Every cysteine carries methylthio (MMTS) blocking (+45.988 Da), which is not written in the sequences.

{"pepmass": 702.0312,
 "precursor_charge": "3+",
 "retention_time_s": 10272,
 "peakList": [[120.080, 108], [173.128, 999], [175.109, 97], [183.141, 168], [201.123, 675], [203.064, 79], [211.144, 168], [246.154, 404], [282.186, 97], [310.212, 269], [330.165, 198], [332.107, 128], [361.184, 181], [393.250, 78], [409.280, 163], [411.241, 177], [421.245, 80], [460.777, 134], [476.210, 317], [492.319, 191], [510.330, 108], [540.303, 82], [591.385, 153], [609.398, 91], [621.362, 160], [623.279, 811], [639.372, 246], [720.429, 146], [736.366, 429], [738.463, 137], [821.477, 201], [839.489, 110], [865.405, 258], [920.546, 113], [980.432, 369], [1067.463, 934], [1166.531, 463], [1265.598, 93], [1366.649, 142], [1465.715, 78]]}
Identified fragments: 120.080 imm(F), 173.128 a2, 201.123 b2, 203.064 internal-SD, 211.144 internal-PI, 246.154 y2, 310.212 internal-PIV, 330.165 b3, 332.107 internal-SDE, 361.184 y3, 409.280 internal-PIVV, 476.210 y4, 510.330 internal-PIVVT, 540.303 b5, 609.398 internal-PIVVTV, 621.362 b6-H2O, 623.279 y5, 639.372 b6, 720.429 b7-H2O, 736.366 y6, 821.477 b8-H2O, 839.489 b8, 865.405 y7, 920.546 b9-H2O, 980.432 y8, 1067.463 y9, 1166.531 y10, 1265.598 y11, 1366.649 y12, 1465.715 y13
Candidate peptides:
#1 SIEPIVVTVVSDELFDDAR (99%)
Modified residues: none; Chemical formula: C93H150N22O33; Theoretical neutral mass: 2103.0736 Da; Error: -0.9 ppm; Matched intensity: 87%; Organism: Heligmosomoides polygyrus; Observed mass: 2103.072 Da

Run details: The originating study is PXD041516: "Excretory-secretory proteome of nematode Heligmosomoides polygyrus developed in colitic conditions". Taxonomy: Heligmosomoides polygyrus bakeri. Experimental condition: material: excretory-secretory products; time: L4 stage (6 days post infection). Proteins were proteolysed with trypsin. Data acquired on LTQ Orbitrap Elite.